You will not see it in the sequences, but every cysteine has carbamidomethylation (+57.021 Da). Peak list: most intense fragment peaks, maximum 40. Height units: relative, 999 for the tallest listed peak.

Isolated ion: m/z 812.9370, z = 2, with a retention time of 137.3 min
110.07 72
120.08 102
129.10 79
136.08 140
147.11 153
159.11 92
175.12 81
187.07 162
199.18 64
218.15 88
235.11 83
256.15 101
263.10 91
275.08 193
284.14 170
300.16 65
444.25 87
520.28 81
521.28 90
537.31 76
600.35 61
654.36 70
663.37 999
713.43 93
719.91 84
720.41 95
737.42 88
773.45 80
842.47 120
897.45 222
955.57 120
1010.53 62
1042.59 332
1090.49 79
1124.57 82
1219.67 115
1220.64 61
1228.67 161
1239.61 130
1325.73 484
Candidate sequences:
#1 GEIPWSLELRPEAK, probability 99%
Matched intensity: 63% | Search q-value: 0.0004 | Observed mass: 1623.859 Da | Stretches of unproven order: G1-E2, P11-E12
Fragment annotation: [(129.10, "y1-H2O"), (147.11, "y1"), (187.07, "b2"), (218.15, "y2"), (256.15, "internal PW-CO"), (284.14, "internal PW"), (300.16, "b3"), (444.25, "y4"), (600.35, "y5"), (654.36, "y11-H2O++"), (663.37, "y11++"), (713.43, "y6"), (719.91, "y12++"), (720.41, "y12++ 13C"), (842.47, "y7"), (955.57, "y8"), (1042.59, "y9"), (1228.67, "y10"), (1325.73, "y11")]

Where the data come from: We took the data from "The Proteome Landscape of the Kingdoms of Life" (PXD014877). Conditions of this sample: organism: Gallus gallus; fraction: high-pH fraction 7. Proteolytic enzyme: trypsin. Instrument: Q Exactive (fragmentation by HCD).